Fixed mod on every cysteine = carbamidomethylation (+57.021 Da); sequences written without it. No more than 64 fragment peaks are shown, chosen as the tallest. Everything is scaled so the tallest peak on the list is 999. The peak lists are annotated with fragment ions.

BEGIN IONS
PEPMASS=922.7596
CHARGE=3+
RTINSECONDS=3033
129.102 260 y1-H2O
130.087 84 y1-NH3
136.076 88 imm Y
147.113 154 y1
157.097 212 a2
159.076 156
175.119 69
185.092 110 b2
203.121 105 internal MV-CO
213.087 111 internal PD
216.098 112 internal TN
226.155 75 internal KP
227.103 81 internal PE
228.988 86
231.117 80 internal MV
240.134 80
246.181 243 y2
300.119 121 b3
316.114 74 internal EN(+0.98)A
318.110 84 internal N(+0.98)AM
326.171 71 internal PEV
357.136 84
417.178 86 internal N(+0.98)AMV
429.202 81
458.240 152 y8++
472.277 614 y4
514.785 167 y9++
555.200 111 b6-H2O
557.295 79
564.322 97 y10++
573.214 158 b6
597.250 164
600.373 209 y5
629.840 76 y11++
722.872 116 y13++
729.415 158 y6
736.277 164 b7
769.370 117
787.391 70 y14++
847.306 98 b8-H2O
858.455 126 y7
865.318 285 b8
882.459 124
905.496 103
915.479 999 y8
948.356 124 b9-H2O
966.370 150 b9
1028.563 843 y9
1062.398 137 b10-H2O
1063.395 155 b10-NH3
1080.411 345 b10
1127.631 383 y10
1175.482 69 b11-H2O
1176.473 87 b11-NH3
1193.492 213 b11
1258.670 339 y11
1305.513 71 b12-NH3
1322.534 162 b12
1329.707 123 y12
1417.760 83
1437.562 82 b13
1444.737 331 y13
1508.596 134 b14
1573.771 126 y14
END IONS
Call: SPDGSEYETNLEN(+0.98)AMVIGEEKPEVK
Chance of being right: 0.80
Other contenders: PSDGSEYETNLEN(+0.98)AMVIGEEKPEVK, 0.20
Observed mass: 2765.257 Da

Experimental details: Recorded for this sample: organism: Metallosphaera javensis; material: whole cells; treatment: none (host monoculture). Digestion was done with trypsin. Note that the data were acquired on Orbitrap Exploris 480 with HCD fragmentation.